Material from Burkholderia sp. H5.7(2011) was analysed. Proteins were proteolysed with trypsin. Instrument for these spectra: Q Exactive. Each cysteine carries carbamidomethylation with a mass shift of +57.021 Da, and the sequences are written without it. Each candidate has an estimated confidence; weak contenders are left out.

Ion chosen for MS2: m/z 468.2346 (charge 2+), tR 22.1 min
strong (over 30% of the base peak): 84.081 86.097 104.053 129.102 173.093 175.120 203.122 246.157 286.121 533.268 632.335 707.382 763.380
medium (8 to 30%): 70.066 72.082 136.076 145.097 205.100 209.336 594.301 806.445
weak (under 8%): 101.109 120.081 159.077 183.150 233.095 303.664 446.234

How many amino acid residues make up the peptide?
Its length is 9 residues.

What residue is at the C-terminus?
R (arginine).

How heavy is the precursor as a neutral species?
Computed: 934.455 Da. Method: (m/z − 1.00728) × 2.

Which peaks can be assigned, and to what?
- 175.12: y1
- 246.16: y2
- 446.23: y4
- 533.27: y5
- 632.34: y6
- 763.38: y7
- 173.09: b2
- 286.12: b3-H2O
- 145.10: a2
- 159.08: int SA
- 205.10: int TM-CO
- 233.10: int TM
- 72.08: imm(V)
- 104.05: imm(M)

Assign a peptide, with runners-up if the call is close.
  ATMVSAEAR - very strong, 99%

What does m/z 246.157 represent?
The ion at m/z 246.157 is y2, corresponding to the last 2 residues (AR), charge 1+.

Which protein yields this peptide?
Succinate dehydrogenase flavoprotein subunit (DPR02_30330, A0AAQ0FAA4, Burkholderia cepacia), residues 528 to 536 (shared; other genes: 14).